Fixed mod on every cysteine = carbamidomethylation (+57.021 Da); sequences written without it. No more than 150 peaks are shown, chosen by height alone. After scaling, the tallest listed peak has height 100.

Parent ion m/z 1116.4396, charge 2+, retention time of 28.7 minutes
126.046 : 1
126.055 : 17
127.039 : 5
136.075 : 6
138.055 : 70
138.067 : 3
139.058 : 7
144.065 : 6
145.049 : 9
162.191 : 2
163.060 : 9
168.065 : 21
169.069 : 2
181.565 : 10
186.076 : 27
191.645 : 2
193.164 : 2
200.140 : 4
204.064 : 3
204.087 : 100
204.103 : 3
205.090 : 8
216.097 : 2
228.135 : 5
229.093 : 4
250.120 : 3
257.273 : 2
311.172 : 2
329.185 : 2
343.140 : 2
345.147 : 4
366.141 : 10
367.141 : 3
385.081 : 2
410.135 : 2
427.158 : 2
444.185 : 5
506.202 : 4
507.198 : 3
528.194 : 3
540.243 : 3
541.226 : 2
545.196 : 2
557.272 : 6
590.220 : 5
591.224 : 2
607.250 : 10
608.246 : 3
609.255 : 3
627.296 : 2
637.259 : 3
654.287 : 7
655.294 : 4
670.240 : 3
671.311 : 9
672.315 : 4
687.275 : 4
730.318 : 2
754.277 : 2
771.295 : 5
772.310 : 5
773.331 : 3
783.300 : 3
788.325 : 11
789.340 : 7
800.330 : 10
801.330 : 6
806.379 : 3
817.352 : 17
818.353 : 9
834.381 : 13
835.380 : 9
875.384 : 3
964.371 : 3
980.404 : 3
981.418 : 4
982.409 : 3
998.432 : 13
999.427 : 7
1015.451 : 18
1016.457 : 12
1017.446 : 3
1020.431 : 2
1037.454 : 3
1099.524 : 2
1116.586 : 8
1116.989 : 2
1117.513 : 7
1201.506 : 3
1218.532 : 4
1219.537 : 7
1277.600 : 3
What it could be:
  N[Glycan:HexNAc2Hex5]ITNNNYY, probability 0.90
Formula: C90H138N14O51 | Monoisotopic mass: 2230.8635 Da | Precursor mass error: +0.5 ppm | Explained intensity: 66% | Stretches of unproven order: N1-I2
Fragment ions:
* 204.09 = oxonium HexNAc
* 138.06 = oxonium HexNAc fragment
* 186.08 = oxonium HexNAc-H2O
* 168.07 = oxonium HexNAc-2H2O
* 1015.45 = Y0
* 817.35 = b7-NH3
* 834.38 = b7
* 1016.46 = Y0 iso1
* 788.33 = y6
* 366.14 = oxonium HexHexNAc
* 818.35 = b7-NH3 iso1
* 671.31 = b6
* 835.38 = b7 iso1
* 205.09 = oxonium HexNAc iso1
* 654.29 = b6-NH3
* 139.06 = oxonium HexNAc fragment iso1
* 136.08 = Imm-Y
* 144.07 = oxonium HexNAc fragment
* 557.27 = b5
* 771.30 = y6-NH3
* 228.14 = b2
* 444.19 = int TNNN
* 687.28 = y5
* 1218.53 = Y1
* 672.32 = b6 iso1
* 229.09 = int NN
* 506.20 = int NNNY
* 345.15 = y2
* 655.29 = b6-NH3 iso1
* 200.14 = a2
* 806.38 = a7
* 528.19 = oxonium Hex2HexNAc
* 540.24 = b5-NH3
* 367.14 = oxonium HexHexNAc iso1
* 670.24 = y5-NH3
* 169.07 = oxonium HexNAc-2H2O iso1
* 329.19 = b3
* 343.14 = int NNN
* 216.10 = int TN
* 311.17 = b3-H2O

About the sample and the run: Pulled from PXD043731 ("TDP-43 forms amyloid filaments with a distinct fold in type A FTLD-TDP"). The sample was sourced from Homo sapiens. The study determines cryo-EM structures of assembled TDP-43 filaments from prefrontal cortex of individuals with type A FTLD-TDP. Mass spectrometry of the sarkosyl-insoluble, pronase-treated filament fraction was used to identify post-translational modifications of assembled TDP-43. The two runs are STAGE-tip fractions of chymotryptic digests; there is no control group. Digest: chymotrypsin. The mass spectrometer used was Orbitrap Eclipse, with HCD as the fragmentation method.